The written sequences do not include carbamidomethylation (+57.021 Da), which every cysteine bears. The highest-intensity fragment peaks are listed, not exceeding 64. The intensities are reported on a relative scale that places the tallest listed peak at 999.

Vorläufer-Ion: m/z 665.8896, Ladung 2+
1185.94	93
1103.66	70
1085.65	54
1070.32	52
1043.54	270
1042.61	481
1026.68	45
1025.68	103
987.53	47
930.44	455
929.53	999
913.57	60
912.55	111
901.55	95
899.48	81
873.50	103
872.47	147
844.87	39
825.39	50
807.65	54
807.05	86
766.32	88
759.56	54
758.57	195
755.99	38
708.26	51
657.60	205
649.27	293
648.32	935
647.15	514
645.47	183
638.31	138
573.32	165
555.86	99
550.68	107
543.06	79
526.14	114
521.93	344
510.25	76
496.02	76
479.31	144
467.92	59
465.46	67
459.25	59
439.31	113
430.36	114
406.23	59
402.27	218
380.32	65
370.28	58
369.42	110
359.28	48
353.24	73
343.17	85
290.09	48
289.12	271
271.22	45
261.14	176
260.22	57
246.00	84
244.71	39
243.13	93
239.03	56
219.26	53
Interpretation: [+42.0106]-VFIGNLNTAIVK
P(correct): 40%
Not ruled out: [+42.0106]-VFIGNLNTALVK (40%)
I/L variants: identical fragment masses.
Fragment assignments for the first candidate:
- 261.14: a2
- 271.22: b2-H2O
- 289.12: b2
- 359.28: y3
- 402.27: b3
- 430.36: y4
- 459.25: b4
- 465.46: y9^2
- 521.93: y10^2
- 573.32: b5
- 645.47: y6
- 758.57: y7
- 759.56: y7+i
- 872.47: y8
- 873.50: y8+i
- 901.55: b8
- 912.55: y9-NH3
- 913.57: y9-NH3+i
- 929.53: y9
- 930.44: y9+i
- 1025.68: y10-NH3
- 1026.68: y10-NH3+i
- 1042.61: y10
- 1043.54: y10+i
- 1085.65: b10

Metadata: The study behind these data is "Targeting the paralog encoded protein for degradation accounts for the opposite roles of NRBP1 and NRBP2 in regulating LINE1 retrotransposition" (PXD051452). Derived from Homo sapiens. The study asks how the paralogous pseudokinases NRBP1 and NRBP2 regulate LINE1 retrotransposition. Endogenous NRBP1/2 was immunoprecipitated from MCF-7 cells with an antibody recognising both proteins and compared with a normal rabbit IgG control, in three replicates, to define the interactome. Enzymatic digestion was performed using trypsin. Fragment tolerance: 0.5 m/z.